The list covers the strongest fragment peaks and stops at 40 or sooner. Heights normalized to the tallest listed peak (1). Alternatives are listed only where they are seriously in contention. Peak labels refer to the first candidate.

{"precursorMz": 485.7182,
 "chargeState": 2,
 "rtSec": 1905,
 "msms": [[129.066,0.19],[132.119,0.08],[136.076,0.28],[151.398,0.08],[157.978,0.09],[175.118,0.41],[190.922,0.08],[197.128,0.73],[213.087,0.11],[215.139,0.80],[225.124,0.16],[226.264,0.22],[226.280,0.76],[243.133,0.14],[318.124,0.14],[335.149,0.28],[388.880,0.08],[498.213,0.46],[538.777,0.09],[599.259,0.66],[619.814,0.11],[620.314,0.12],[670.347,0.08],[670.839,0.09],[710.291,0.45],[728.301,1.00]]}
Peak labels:
175.118: y1
335.149: y2
498.213: y3
599.259: y4
728.301: y5
243.133: b2
318.124: y2-NH3
710.291: y5-H2O
225.124: b2-H2O
215.139: a2
136.076: immonium Y
Candidate: EIETYC[Carbamidomethyl]R, probability 99%
Monoisotopic mass: 969.4226 Da
Error: -0.8 ppm
Intensity explained: 62%
Bond coverage: 5 of 6
Residues whose order the peaks leave open: E1-I2

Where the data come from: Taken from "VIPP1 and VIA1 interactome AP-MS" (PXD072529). Species listed for the study: Synechocystis sp. PCC 6803 and Chlamydomonas reinhardtii. Experimental condition: extract: co-immunoprecipitation eluate, in-gel trypsin digest. The peptides result from digestion with trypsin. Fragmentation | HCD.